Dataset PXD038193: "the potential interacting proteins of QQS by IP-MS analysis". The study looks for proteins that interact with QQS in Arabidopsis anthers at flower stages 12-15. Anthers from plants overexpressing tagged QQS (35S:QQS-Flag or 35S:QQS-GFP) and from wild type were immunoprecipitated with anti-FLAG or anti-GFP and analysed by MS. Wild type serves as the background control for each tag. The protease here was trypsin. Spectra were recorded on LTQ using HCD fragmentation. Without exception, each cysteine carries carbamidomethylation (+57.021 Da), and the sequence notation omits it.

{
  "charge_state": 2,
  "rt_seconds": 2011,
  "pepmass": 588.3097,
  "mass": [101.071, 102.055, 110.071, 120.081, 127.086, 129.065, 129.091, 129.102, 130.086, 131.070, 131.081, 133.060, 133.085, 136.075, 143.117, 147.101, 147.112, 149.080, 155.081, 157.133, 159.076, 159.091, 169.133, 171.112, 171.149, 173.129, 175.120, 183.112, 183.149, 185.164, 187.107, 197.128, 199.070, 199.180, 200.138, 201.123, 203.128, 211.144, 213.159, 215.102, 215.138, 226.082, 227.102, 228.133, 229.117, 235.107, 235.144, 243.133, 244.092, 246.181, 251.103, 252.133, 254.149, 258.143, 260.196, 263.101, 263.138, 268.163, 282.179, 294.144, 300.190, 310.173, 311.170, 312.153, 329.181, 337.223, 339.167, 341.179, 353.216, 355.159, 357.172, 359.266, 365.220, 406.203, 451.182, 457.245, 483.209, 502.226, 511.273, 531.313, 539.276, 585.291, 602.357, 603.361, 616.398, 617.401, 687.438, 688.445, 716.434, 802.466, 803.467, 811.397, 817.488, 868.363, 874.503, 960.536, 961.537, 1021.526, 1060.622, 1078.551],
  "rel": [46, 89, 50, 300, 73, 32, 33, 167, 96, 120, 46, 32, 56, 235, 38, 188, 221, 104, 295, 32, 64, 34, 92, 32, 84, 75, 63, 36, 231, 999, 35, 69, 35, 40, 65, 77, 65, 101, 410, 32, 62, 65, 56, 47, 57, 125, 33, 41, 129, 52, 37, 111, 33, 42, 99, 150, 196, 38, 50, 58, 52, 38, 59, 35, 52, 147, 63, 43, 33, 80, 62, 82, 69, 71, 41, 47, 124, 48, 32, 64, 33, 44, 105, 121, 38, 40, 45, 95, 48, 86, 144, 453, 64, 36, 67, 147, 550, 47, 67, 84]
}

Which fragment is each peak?
147.112 -> y1 +K, 310.173 -> y2 +Y, 457.245 -> y3 +F, 811.397 -> y6 +PEQ, 406.203 -> y6(2+), 1021.526 -> y8 +PL, 511.273 -> y8(2+), 1078.551 -> y9 +G, 155.081 -> b2 +PG, 252.133 -> b3 +P, 365.220 -> b4 +L, 129.102 -> y1-H2O, 130.086 -> y1-NH3, 127.086 -> a2, 337.223 -> a4, 268.163 -> int(GPL), 355.159 -> int(PEQ), 502.226 -> int(PEQF), 101.071 -> immonium Q, 102.055 -> immonium E, 120.081 -> immonium F, 136.075 -> immonium Y

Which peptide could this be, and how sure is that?
PGPLPEQFYK, very strong

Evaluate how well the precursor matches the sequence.
theoretical_mz=588.3084; error=+2.2 ppm.

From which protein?
Probable NADH dehydrogenase [ubiquinone] 1 alpha subcomplex subunit 5, mitochondrial (At5g52840, Q9FLX7), residues 135 to 144.